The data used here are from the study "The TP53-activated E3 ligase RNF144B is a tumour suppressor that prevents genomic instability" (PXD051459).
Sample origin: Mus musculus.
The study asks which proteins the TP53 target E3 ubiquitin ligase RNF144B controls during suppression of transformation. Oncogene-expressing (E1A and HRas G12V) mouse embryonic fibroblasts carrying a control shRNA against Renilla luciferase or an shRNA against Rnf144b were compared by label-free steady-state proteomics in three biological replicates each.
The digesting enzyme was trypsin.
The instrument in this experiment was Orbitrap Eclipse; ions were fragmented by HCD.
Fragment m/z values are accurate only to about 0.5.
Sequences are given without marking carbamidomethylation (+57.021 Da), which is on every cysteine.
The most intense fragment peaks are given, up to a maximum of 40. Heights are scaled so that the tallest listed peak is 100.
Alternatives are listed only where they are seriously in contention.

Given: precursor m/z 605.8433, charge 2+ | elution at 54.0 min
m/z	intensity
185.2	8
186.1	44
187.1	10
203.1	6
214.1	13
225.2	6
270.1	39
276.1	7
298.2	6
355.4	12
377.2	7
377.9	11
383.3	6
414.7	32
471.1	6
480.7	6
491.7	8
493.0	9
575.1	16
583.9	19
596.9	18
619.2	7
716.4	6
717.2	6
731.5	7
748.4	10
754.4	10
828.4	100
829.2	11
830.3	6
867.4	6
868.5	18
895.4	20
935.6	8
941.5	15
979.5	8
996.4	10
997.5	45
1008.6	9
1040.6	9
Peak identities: {"828.4": "y_9", "270.1": "b_3", "414.7": "y_9++", "596.9": "parent-H2O++", "941.5": "y_10", "355.4": "a_4", "829.2": "y_9 13C", "1040.6": "y_11", "731.5": "y_8", "383.3": "b_4", "471.1": "y_10++"}
Shortlist: {"AVVLPGGNATSPK": "90%"}
Theoretical neutral mass: 1209.6717 Da | Precursor error: +0.3 ppm | Cleavages seen: 4 of 12 | Source protein: Zinc finger protein 687 (Znf687, Q9D2D7) | Measured neutral mass: 1209.672 Da | Order not shown by the fragments: A1-V2, G6-K13